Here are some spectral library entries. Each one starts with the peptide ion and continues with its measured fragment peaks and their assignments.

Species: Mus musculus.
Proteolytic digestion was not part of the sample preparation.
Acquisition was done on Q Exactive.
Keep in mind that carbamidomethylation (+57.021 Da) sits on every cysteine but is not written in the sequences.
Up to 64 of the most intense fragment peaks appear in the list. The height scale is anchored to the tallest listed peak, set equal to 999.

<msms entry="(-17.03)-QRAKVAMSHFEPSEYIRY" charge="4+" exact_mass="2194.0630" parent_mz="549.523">
<mz_values>102.055 104.053 110.072 120.081 129.102 136.075 157.097 167.055 173.092 173.128 177.102 182.081 185.092 187.144 201.123 205.097 217.118 221.084 225.043 239.094 269.677 274.669 277.118 283.674 295.103 299.061 305.194 313.112 338.181 369.122 451.265 467.274 478.903 515.329 612.477 614.328 616.380 620.816 626.302 725.362 731.404 743.368 812.390 830.405 894.466 909.437 927.455 951.484 964.512 974.494 992.507 1080.535 1111.575 1121.552 1139.574 1240.620 1268.618 1365.671 1434.685 1452.692 1533.768 1563.737 1581.741 2177.057</mz_values>
<intensity_values>105 31 133 585 340 309 41 39 24 24 35 29 40 31 74 52 31 99 100 422 47 24 26 34 163 70 32 38 64 194 149 65 26 26 24 305 60 53 35 32 131 154 29 202 74 38 636 91 247 76 678 44 128 52 310 73 999 158 145 72 36 26 83 119</intensity_values>
<annotation>"imm E" "imm M" "imm H" "imm F" "" "imm Y" "int. PS-CO" "" "" "" "" "y1+" "int. PS" "" "" "" "" "" "" "" "" "b5-H2O++" "int. FE" "b5++" "" "" "" "" "y2+" "" "y3+" "b4+" "" "" "" "y4+" "" "" "b11-NH3++" "y5-H2O+" "" "y5+" "y6-H2O+" "y6+" "" "y7-H2O+" "y7+" "" "a9+" "b9-H2O+" "b9+" "" "a10+" "" "b10+" "a11+" "b11+" "b12+" "b13-H2O+" "b13+" "" "b14-H2O+" "b14+" ""</annotation>
</msms>
Reliability: very high

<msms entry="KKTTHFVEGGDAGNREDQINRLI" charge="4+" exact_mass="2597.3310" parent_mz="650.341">
<mz_values>101.069 102.055 110.071 120.080 129.102 136.075 201.122 219.149 340.159 355.068 359.026 429.086 565.280 579.316 586.302 596.353 601.308 615.317 645.329 664.358 678.352 698.395 715.418 726.390 727.339 732.355 743.421 748.370 756.476 757.355 758.382 781.386 797.465 814.487 818.401 822.387 825.457 842.470 880.422 928.462 929.956 971.527 1003.009 1269.667 1294.424 1299.662 1328.693 1398.737 1570.790 1627.807 1738.826 1756.850 1855.916 2002.985 2140.049 2142.010 2342.129 2453.220 2470.230 2565.302 2573.296 2580.298 2582.301 2588.339</mz_values>
<intensity_values>26 47 64 101 278 125 21 30 18 38 93 78 19 31 29 34 22 41 23 35 24 59 79 55 24 24 151 23 45 21 27 59 31 83 22 21 56 151 33 43 18 90 18 32 27 999 46 337 99 525 102 774 321 110 70 34 111 33 390 78 56 421 87 81</intensity_values>
<annotation>"imm Q" "imm E" "imm H" "imm F" "b2++" "" "" "" "int. TTH" "" "" "" "" "b5-NH3+" "" "b5+" "" "" "" "y11++" "" "" "a6+" "b6-NH3+" "" "" "b6+" "" "y6+" "" "" "y21+++" "" "" "" "" "b7-NH3+" "" "" "y17++" "" "b8+" "" "" "" "p++" "" "y12+" "y14+" "y15+" "y16-H2O+" "y16+" "y17+" "y18+" "y19+" "" "y21+" "y22-NH3+" "y22+" "" "" "" "" ""</annotation>
</msms>
Reliability: very high

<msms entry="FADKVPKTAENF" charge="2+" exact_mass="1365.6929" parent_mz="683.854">
<mz_values>101.070 102.056 110.072 120.081 129.103 130.066 132.081 133.061 136.076 159.077 166.087 167.056 183.150 191.118 219.114 225.044 226.119 226.156 239.095 244.093 244.129 246.124 263.103 274.119 280.130 299.062 311.147 334.140 355.070 359.028 414.236 429.089 462.237 527.284 533.308 543.292 561.304 601.320 601.812 624.295 641.326 658.329 661.347 674.848 758.369 786.434 789.380 805.442 806.403 825.420 869.471 870.450 896.444 905.469 948.460 965.483 983.528 984.504 1048.519 1087.576 1093.561 1148.574 1349.694 1366.700</mz_values>
<intensity_values>28 25 56 154 349 20 11 13 48 16 30 22 20 69 43 28 56 36 63 20 72 55 23 27 36 29 22 44 98 188 13 185 79 55 26 68 223 17 15 12 30 12 12 15 13 16 55 14 374 57 14 14 14 90 18 116 21 21 13 20 32 17 118 999</intensity_values>
<annotation>"" "imm E" "" "imm F" "" "" "" "" "" "" "y1+" "" "" "a2+" "b2+" "" "" "" "" "" "" "" "y2-NH3+" "" "y2+" "" "" "b3+" "" "" "int. ADKV" "" "b4+" "int. PKTAE" "a5+" "b5-H2O+" "b5+" "b11++" "y11-NH3++" "" "b6-NH3+" "" "" "p-H2O++" "" "" "y7-NH3+" "" "y7+" "" "b8-H2O+" "" "" "y8+" "" "" "" "" "" "b10+" "" "y10+" "" "p+"</annotation>
</msms>
Reliability: very high